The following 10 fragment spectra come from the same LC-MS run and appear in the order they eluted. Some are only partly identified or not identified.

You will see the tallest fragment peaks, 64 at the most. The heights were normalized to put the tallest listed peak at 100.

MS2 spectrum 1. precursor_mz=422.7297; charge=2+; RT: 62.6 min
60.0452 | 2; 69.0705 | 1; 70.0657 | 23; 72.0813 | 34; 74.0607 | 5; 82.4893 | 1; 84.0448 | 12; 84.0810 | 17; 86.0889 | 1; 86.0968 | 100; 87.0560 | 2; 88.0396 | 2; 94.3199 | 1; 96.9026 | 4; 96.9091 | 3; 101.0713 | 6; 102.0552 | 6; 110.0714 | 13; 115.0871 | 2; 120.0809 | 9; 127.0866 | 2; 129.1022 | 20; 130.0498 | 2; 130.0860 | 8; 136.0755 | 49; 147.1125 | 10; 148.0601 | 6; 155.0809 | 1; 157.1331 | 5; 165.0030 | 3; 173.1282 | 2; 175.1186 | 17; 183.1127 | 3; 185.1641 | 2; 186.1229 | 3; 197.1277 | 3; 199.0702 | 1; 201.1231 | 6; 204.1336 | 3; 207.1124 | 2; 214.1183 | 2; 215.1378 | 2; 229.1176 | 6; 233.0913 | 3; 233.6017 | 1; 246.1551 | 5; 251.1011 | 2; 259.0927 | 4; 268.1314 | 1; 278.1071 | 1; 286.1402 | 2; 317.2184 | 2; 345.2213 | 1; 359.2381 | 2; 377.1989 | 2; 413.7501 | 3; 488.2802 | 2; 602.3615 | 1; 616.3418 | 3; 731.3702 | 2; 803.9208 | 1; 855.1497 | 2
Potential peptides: {"IDQANVGK": "leaning"}
Observed mass: 843.445 Da
Fragment annotation: y_1 at 147.11, y_2 at 204.13, y_5 at 488.28, y_6 at 616.34, y_7 at 731.37, b_2 at 229.12, y_1-H2O at 129.10, y_1-NH3 at 130.09, y_2-H2O at 186.12, a_2 at 201.12, imm(V) at 72.08, imm(Q-NH3) at 84.04, imm(K-NH3) at 84.08, imm(L/I) at 86.10, imm(N) at 87.06, imm(D) at 88.04, imm(Q) at 101.07

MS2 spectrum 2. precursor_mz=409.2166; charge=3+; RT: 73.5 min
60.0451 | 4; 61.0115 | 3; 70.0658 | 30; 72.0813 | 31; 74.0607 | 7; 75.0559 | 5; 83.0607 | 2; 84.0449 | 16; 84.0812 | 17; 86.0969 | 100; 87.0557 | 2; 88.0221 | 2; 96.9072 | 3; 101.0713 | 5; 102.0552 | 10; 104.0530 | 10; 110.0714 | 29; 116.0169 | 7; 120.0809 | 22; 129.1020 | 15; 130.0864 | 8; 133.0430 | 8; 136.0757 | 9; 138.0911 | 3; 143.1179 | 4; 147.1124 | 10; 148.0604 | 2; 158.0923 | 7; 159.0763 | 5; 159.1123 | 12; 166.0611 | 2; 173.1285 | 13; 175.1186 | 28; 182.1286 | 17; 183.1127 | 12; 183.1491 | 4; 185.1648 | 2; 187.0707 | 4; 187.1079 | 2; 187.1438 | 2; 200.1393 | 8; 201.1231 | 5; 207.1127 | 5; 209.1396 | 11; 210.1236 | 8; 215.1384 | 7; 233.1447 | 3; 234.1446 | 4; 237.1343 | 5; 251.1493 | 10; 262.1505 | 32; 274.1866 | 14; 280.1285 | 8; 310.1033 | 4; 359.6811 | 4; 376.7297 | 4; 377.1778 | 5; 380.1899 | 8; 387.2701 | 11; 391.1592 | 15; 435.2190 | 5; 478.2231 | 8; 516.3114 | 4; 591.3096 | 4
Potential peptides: {"LHEIGC(+57.02)EIVR": "fairly confident"}
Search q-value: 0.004
Observed mass: 1224.628 Da
Residues whose order the peaks leave open: L1-H2, I4-C6
Fragment annotation: y_1 at 175.12, y_2 at 274.19, y_3 at 387.27, y_4 at 516.31, b_2 at 251.15, b_3 at 380.19, y_1-NH3 at 158.09, imm(V) at 72.08, imm(E-H2O) at 84.04, imm(L/I) at 86.10, imm(E) at 102.06, imm(H) at 110.07, imm(C(cam)) at 133.04

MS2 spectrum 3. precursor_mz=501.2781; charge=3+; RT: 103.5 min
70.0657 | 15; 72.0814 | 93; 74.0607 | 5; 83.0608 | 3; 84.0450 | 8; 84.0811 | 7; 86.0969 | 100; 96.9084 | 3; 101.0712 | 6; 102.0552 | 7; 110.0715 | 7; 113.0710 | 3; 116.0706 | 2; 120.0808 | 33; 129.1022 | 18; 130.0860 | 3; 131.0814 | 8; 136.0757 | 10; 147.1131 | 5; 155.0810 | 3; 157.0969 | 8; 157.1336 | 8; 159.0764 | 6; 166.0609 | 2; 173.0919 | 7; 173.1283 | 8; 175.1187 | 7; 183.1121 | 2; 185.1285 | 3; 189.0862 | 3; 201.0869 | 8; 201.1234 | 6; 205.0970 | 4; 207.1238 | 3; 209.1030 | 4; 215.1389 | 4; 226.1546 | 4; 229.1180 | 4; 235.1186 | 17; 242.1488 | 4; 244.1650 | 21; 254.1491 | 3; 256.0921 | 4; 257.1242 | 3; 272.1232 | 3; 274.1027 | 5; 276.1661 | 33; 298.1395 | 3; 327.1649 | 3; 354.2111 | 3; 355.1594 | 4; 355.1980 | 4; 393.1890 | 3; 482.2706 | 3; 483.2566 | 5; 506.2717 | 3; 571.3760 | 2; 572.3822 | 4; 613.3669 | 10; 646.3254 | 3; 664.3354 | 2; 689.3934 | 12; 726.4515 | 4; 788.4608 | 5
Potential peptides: unassigned
Observed mass: 1500.812 Da

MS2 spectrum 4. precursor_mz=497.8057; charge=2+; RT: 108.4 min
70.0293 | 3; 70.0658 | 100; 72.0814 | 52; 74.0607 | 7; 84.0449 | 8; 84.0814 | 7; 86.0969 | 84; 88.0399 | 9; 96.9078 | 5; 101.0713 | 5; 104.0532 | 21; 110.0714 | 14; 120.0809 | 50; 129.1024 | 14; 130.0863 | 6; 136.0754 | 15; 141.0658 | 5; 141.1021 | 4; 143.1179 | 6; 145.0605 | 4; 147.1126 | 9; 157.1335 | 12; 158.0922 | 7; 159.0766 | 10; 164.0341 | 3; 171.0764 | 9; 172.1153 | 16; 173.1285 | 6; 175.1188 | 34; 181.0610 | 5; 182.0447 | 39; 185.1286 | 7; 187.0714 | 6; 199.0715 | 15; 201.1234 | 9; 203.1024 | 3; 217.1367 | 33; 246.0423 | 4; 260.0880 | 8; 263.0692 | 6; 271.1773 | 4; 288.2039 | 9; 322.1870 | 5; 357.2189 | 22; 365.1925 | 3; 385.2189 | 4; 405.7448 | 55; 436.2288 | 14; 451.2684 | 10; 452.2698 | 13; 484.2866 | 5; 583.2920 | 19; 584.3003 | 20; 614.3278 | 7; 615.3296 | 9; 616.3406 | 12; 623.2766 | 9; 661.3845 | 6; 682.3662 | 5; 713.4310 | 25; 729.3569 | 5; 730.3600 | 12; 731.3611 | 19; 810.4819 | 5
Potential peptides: {"IAPPGSALLR": "tentative"}
Observed mass: 993.597 Da
Fragment annotation: y_1 at 175.12, y_2 at 288.20, y_7 at 713.43, y_7++ at 357.22, y_8 at 810.48, y_8++ at 405.74, b_2 at 185.13, y_1-NH3 at 158.09, y_2-NH3 at 271.18, a_2 at 157.13, imm(P) at 70.07, imm(L/I) at 86.10

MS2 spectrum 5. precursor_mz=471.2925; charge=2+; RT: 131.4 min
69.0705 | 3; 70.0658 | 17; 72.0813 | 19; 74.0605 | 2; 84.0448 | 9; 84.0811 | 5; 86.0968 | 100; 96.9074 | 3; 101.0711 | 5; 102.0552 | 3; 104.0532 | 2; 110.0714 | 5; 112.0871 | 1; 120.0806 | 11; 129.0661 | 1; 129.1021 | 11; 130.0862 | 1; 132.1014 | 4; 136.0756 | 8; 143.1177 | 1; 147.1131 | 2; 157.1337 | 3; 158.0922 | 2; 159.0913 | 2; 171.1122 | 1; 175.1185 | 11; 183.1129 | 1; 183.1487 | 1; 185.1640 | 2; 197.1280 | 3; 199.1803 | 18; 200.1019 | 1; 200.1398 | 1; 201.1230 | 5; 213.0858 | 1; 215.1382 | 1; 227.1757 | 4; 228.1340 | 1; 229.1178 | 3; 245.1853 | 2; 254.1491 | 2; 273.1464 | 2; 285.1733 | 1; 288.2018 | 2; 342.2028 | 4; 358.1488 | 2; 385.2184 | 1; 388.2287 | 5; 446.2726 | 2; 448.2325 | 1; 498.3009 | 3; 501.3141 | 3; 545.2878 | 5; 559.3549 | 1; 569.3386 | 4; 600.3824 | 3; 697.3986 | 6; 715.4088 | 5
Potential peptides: {"LIDVLGGVR": "leaning"}
Observed mass: 940.570 Da
Fragment annotation: y_1 at 175.12, y_4 at 388.23, y_5 at 501.31, y_6 at 600.38, y_7 at 715.41, b_2 at 227.18, b_3 at 342.20, y_1-NH3 at 158.09, y_7-H2O at 697.40, a_2 at 199.18, LG-CO internal at 143.12, LG internal at 171.11, ID-CO internal at 201.12, LGG internal at 228.13, ID internal at 229.12, imm(V) at 72.08, imm(L/I) at 86.10, imm(R-NH3) at 112.09

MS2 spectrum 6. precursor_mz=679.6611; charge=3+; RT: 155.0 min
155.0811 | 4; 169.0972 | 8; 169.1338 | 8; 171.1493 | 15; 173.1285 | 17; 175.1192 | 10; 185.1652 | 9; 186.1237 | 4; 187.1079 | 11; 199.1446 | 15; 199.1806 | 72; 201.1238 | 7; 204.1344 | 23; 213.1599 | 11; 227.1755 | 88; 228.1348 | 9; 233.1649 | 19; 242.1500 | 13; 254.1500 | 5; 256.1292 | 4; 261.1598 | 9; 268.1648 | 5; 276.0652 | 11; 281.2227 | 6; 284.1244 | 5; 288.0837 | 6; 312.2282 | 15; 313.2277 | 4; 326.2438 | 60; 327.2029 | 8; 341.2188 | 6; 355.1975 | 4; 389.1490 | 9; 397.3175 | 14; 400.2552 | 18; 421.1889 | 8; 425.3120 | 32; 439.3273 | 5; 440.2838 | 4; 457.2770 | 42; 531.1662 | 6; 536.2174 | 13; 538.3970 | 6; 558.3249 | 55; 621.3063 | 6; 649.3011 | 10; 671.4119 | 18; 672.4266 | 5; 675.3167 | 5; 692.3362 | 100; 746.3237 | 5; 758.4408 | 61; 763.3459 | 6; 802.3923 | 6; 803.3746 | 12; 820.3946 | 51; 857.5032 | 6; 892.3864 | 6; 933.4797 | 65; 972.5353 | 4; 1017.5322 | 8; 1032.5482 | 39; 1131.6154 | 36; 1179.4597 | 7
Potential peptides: unassigned
Observed mass: 2035.961 Da

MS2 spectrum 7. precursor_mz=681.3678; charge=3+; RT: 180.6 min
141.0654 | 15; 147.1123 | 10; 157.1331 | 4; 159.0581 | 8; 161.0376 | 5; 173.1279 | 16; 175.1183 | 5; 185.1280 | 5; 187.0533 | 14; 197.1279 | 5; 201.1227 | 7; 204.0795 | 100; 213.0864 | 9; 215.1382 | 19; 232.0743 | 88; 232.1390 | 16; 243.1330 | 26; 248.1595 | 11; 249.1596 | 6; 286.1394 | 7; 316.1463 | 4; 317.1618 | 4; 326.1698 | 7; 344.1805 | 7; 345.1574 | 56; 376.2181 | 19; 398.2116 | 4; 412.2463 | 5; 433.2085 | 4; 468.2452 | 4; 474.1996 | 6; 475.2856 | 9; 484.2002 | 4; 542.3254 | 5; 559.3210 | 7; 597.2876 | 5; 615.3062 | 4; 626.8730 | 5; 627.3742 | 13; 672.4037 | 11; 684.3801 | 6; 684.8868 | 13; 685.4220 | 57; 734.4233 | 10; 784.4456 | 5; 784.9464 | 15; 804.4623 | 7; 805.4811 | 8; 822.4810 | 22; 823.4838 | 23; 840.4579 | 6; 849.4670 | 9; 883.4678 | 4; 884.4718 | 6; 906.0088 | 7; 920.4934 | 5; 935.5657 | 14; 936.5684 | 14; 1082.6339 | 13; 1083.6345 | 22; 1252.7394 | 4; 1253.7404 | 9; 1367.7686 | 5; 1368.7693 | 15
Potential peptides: unknown
Observed mass: 2041.082 Da

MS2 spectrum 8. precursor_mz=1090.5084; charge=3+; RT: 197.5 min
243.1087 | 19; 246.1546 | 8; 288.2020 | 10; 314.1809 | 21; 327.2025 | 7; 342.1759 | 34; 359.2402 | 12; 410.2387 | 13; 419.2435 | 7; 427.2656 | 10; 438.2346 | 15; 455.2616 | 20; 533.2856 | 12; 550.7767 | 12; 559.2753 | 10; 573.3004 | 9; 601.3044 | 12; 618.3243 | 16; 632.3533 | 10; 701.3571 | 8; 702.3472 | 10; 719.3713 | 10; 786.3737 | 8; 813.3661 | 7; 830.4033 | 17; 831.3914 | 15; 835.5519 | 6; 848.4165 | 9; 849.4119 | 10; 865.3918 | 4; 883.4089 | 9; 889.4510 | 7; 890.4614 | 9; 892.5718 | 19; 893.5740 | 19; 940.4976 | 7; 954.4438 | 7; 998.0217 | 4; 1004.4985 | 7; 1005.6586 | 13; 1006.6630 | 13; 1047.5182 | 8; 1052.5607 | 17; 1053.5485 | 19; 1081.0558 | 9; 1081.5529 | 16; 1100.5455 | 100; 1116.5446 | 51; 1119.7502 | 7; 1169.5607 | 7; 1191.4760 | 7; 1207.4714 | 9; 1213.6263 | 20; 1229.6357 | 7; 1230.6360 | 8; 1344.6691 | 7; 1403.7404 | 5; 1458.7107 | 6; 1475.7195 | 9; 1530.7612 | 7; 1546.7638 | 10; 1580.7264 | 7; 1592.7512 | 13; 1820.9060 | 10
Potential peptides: no confident match
Observed mass: 3268.503 Da

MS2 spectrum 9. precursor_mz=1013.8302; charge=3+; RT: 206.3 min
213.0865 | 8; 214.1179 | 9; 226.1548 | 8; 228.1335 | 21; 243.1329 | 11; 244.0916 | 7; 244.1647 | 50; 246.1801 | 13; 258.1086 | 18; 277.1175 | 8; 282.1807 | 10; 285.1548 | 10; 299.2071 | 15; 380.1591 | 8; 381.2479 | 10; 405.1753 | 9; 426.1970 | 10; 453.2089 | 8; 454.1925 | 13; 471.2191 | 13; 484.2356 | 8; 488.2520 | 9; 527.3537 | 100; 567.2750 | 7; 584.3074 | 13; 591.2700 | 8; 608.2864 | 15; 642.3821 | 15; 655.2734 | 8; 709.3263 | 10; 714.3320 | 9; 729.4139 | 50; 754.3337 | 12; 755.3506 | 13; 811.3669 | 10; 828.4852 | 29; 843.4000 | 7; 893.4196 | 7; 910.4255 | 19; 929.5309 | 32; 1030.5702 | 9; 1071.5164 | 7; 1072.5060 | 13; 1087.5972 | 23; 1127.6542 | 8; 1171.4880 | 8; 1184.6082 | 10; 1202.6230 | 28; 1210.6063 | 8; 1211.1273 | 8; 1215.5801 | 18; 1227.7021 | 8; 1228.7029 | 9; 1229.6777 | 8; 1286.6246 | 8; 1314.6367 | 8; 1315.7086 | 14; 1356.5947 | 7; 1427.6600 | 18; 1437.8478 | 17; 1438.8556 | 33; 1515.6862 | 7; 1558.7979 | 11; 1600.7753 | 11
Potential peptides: unassigned
Observed mass: 3038.469 Da

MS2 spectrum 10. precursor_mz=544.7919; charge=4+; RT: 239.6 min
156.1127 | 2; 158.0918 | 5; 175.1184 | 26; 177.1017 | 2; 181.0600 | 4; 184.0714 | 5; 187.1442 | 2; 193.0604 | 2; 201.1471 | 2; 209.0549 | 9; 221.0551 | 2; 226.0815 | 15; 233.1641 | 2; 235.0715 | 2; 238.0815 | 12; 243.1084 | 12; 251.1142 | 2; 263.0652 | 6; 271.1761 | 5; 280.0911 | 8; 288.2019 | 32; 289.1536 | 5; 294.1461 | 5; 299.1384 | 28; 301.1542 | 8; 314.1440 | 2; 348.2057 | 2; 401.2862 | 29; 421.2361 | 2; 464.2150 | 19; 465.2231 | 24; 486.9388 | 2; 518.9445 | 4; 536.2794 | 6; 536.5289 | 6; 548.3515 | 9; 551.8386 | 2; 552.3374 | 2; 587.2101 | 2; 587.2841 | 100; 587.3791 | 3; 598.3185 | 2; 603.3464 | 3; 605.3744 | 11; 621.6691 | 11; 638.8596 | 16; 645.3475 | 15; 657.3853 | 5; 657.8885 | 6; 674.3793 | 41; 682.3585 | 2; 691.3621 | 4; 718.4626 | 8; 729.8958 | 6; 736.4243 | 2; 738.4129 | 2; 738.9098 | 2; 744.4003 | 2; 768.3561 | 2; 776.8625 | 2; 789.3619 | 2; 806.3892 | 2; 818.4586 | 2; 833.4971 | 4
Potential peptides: unknown
Observed mass: 2175.138 Da

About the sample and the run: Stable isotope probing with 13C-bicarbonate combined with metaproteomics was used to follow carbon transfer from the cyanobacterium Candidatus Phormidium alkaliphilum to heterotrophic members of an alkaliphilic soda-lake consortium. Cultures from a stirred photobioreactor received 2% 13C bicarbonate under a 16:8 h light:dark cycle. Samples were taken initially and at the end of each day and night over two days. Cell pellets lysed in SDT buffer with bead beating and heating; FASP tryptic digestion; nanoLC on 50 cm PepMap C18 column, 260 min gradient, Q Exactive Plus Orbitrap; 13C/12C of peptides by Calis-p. Sample details: organism: cyanobacterial consortium (Candidatus Phormidium alkaliphilum with heterotrophic bacteria); material: cell pellet; treatment: 13C-bicarbonate (2% 13C); setting: stirred photobioreactor, 16:8 h light:dark. The digest was prepared with trypsin. The fragmentation method was HCD.